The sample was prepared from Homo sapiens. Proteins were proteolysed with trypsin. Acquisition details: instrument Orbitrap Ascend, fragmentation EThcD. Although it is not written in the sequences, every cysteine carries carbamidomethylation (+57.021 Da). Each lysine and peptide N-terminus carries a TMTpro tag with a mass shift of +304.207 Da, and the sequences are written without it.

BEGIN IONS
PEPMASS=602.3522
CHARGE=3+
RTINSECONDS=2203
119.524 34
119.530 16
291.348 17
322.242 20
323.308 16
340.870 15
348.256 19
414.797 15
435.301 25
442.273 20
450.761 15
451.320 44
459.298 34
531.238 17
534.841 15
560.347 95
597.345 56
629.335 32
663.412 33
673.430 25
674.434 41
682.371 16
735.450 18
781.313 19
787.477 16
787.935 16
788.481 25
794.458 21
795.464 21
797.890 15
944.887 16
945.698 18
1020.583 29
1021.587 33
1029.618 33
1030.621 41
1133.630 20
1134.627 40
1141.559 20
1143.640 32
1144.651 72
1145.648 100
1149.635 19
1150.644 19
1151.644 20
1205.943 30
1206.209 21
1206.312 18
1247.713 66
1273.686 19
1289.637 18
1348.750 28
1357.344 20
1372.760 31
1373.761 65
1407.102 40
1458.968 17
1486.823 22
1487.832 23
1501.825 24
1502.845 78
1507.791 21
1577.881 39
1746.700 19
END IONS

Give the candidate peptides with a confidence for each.
1. HTLNQIDEVK, 98%

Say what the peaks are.
- z1, 435.301
- b1, 442.273
- y1, 451.320
- c1, 459.298
- c2, 560.347
- z3, 663.412
- c3, 673.430
- c4, 787.477
- y4, 794.458
- y4 isotope, 795.464
- z6+H, 1020.583
- z6+H isotope, 1021.587
- z7, 1133.630
- z7+H, 1134.627
- c7, 1143.640
- y7, 1149.635
- y7 isotope, 1150.644
- y7 2nd isotope, 1151.644
- z8+H, 1247.713